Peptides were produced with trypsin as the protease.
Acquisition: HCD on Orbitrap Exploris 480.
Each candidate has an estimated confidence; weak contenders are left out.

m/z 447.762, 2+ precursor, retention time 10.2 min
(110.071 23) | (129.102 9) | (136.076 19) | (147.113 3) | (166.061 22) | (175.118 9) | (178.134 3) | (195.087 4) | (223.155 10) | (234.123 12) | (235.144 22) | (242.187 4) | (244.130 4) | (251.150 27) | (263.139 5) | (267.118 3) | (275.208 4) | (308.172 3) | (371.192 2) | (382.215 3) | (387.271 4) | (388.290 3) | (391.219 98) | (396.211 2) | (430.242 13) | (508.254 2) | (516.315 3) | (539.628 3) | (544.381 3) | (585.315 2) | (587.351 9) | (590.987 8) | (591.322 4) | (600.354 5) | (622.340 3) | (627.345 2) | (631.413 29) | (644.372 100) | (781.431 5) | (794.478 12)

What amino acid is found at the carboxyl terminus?
R (arginine).

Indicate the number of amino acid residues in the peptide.
8 residues.

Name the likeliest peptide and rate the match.
IHGAEIVR (confident, 99%)

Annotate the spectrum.
ion	m/z
y1	175.118
y3	387.271
y4	516.315
y5	587.351
y6	644.372
y7	781.431
y7 2+	391.219
b2	251.150
b3	308.172
b5	508.254
y6-NH3	627.345
y7-H2O 2+	382.215
a2	223.155
HG internal	195.087
GAEI internal	371.192
imm. H	110.071
Probable co-eluting peptide: VYSGVLKK, 2+, precursor 447.28. Ions: y1 147.113, b2 263.139, y2 275.208, y3 388.290, y5 544.381, y6 631.413, y7 794.478